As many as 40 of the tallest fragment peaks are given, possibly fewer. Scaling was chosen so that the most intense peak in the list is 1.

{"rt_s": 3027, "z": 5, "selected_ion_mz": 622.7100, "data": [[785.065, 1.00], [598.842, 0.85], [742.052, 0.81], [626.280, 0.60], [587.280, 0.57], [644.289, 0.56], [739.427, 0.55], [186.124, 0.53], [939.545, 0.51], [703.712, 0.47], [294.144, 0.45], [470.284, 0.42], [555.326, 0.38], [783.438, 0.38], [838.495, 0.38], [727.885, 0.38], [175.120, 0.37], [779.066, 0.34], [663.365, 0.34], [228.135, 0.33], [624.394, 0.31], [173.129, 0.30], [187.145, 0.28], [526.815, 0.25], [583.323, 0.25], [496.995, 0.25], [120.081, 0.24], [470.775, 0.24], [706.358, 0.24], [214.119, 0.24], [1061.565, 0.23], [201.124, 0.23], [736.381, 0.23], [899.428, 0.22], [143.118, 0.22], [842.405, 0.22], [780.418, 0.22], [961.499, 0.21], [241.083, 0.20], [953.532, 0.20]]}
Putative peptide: VQEGETIEDGARRELQEESGLTVDALHK
Reliability: fairly high
Formula: C129H213N39O50 | Calculated mass: 3108.5323 Da | Precursor error: -6.0 ppm | Backbone bonds with an ion: 8 of 27 | From protein: Oxidized purine nucleoside triphosphate hydrolase (NUDT1, P36639) | Position in protein: 39-66
Explained peaks:
mz,ion
228.135,b2
583.323,y5
626.280,b6-H2O
644.289,b6
703.712,y19^3+
742.052,y20^3+
783.438,y7
785.065,y21^3+
953.532,y9

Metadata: The sample material stems from Homo sapiens. The protease here was trypsin. The method of fragmentation was HCD.